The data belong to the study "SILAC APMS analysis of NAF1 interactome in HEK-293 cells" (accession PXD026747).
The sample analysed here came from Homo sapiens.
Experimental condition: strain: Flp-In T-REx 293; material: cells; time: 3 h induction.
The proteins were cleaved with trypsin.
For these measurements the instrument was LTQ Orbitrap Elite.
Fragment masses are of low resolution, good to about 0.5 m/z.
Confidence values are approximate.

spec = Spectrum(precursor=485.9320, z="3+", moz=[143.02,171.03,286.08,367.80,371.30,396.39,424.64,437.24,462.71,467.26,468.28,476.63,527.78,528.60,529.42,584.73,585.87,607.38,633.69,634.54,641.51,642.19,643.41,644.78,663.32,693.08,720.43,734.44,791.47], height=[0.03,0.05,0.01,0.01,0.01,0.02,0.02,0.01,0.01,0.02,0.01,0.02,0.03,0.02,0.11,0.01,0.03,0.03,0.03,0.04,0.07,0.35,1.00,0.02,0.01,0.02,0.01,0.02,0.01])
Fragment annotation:
mz,ion
529.42,y9^2+
585.87,y10^2+
643.41,y11^2+
693.08,y12^2+
171.03,b2
634.54,y11-H2O^2+
143.02,a2
Peptide candidates:
* AVDIPHMDIEALK[Label:2H(4)] - 85%
Modified residues: a SILAC label on K13 | Formula: C64H102[2H]4N16O20S | Calculated monoisotopic mass: 1454.7741 Da | Intensity explained: 62% | Bond coverage: 4 of 12 | From protein: Large ribosomal subunit protein uL1 (RPL10A, P62906) | Residues: 79-91